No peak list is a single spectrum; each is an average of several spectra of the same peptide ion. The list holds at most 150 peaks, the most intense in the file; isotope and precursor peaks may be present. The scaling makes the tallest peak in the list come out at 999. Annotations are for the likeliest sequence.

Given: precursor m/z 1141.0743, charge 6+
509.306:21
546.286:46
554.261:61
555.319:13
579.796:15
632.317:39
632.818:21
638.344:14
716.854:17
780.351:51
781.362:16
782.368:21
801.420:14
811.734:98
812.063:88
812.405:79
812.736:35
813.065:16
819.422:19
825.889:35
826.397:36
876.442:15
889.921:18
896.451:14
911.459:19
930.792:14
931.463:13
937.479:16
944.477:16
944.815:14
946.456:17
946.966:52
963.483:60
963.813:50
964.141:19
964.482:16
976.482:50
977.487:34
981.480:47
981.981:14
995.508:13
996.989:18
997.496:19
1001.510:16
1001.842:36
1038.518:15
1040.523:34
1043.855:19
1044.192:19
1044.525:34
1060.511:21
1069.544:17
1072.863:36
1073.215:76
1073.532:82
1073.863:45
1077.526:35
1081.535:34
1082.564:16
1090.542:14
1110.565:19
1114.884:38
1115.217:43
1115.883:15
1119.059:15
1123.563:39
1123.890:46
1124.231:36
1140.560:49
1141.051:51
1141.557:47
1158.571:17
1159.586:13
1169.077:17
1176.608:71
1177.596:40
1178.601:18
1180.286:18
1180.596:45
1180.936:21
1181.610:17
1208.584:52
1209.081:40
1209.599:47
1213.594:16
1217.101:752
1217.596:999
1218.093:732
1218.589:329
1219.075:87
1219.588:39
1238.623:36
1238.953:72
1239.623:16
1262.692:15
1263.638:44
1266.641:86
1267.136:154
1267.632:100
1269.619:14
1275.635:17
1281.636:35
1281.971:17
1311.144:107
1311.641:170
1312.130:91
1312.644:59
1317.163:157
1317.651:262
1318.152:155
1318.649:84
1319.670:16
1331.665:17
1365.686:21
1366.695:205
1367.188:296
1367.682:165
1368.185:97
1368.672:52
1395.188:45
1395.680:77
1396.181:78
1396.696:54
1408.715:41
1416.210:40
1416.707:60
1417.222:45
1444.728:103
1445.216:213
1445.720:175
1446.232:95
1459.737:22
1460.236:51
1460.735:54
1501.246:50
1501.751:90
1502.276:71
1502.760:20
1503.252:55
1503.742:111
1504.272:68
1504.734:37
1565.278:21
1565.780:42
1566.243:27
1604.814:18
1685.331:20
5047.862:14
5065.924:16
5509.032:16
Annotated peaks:
m/z 1217.596: y(22)++ 13C
m/z 1217.101: y(22)++
m/z 1218.093: y(22)++ 13C2
m/z 1218.589: y(22)++ 13C3
m/z 1367.188: y(25)++ 13C
m/z 1317.651: y(24)++ 13C
m/z 1445.216: b(27)++ 13C
m/z 1366.695: y(25)++
m/z 1445.720: b(27)++ 13C2
m/z 1311.641: b(24)++ 13C
m/z 1367.682: y(25)++ 13C2
m/z 1317.163: y(24)++
m/z 1318.152: y(24)++ 13C2
m/z 1267.136: y(23)++ 13C
m/z 1503.742: y(28)++ 13C
m/z 1311.144: b(24)++
m/z 1444.728: b(27)++
m/z 1267.632: y(23)++ 13C2
m/z 811.734: y(22)+++
m/z 1368.185: y(25)++ 13C3
m/z 1446.232: b(27)++ 13C3
m/z 1312.130: b(24)++ 13C2
m/z 1501.751: b(28)++ 13C
m/z 812.063: y(22)+++ 13C
m/z 1266.641: y(23)++
m/z 1318.649: y(24)++ 13C3
m/z 1073.532: b(30)+++ 13C2
m/z 812.405: y(22)+++ 13C2
m/z 1396.181: b(26)++ 13C2
m/z 1395.680: b(26)++ 13C
m/z 1073.215: b(30)+++ 13C
m/z 1502.276: b(28)++ 13C2
m/z 1176.608: b(10)
m/z 554.261: b(4)
m/z 1416.707: y(26)++ 13C
m/z 963.483: b(27)+++
m/z 1312.644: b(24)++ 13C3
m/z 1503.252: y(28)++
m/z 1460.735: y(27)++ 13C2
m/z 1396.696: b(26)++ 13C3
m/z 1208.584: y(22)-NH3++
m/z 780.351: b(6)
m/z 1460.236: y(27)++ 13C
m/z 1501.246: b(28)++
m/z 976.482: b(8)
m/z 963.813: b(27)+++ 13C
m/z 981.480: y(17)++
m/z 1209.599: y(22)-NH3++ 13C2
m/z 546.286: y(5)
m/z 1123.890: y(31)+++ 13C
m/z 1417.222: y(26)++ 13C2
m/z 1395.188: b(26)++
m/z 1073.863: b(30)+++ 13C3
m/z 1263.638: b(11)
m/z 1565.780: b(29)++ 13C
m/z 1416.210: y(26)++
m/z 1177.596: b(10) 13C
m/z 1209.081: y(22)-NH3++ 13C
m/z 632.317: b(11)++
m/z 1123.563: y(31)+++
m/z 1072.863: b(30)+++
m/z 826.397: b(14)++ 13C
m/z 1124.231: y(31)+++ 13C2
m/z 812.736: y(22)+++ 13C3
m/z 825.889: b(14)++
m/z 1281.636: y(11)-NH3
m/z 1077.526: b(9)
m/z 1044.525: b(29)+++ 13C2
m/z 1040.523: b(19)++
m/z 977.487: b(8) 13C
m/z 1081.535: y(19)++
m/z 1459.737: y(27)++
m/z 509.306: internal PAVLQ
m/z 632.818: b(11)++ 13C
m/z 1565.278: b(29)++
m/z 1060.511: b(9)-NH3
m/z 782.368: b(13)++
m/z 1502.760: b(28)++ 13C3
m/z 911.459: y(25)+++
m/z 997.496: b(18)++ 13C
m/z 1043.855: b(29)+++
m/z 1044.192: b(29)+++ 13C
m/z 964.141: b(27)+++ 13C2
m/z 1180.286: y(33)+++
m/z 996.989: b(18)++
m/z 889.921: b(16)++
m/z 1178.601: b(10) 13C2
m/z 1158.571: b(33)+++
m/z 946.456: b(17)++
m/z 716.854: b(12)-NH3++
m/z 944.477: y(26)+++
m/z 964.482: b(27)+++ 13C3
m/z 781.362: b(6) 13C
m/z 937.479: b(17)-H2O++
m/z 579.796: b(10)-H2O++
m/z 944.815: y(26)+++ 13C
m/z 981.981: y(17)++ 13C
Match: KDYFPEPVTVSWNSGALTSGVHTFPAVLQSSGLYSLSSVVTVPSSSLGTQTYIC(+57.02)NVNHKPSNTK
Conf.: 98%
Chemical formula: C305H471N79O98S
Theoretical neutral mass: 6840.4021 Da
Intensity explained: 86%
Bonds covered: 30 of 63

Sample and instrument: Fragmented by HCD.